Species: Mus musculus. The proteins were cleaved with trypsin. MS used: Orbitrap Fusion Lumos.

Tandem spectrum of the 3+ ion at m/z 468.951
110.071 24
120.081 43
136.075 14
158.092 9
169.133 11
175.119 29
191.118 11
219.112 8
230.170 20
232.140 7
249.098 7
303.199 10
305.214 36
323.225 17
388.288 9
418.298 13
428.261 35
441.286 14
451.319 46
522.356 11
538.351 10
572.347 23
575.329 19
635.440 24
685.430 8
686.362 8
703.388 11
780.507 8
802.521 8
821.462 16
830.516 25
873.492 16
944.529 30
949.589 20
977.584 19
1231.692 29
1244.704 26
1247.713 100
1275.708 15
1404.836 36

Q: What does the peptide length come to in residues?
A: It contains 10 residues.

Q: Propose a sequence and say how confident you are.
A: (+304.21)-RAGLQFPVGR, probability 99%

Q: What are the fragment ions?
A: Imm-F (120.08), y1-NH3 (158.09), y1 (175.12), y2 (232.14), intact tag (305.21), y4 (428.26), b3-NH3 (572.35), y5 (575.33), b4-NH3 (685.43), y6-NH3 (686.36), y6 (703.39), a5 (802.52), b5 (830.52), y8 (873.49), y9 (944.53), a6 (949.59), b6 (977.58), parent (1404.84)

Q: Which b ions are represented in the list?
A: b5 and b6.

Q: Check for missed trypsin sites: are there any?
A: It contains 1, located after R1.

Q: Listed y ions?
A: y1, y2, y4, y5, y6, y8 and y9.

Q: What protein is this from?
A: Histone H2A type 1-B (H2ac4, C0HKE1), residues 21 to 30 (shared; other genes: 12).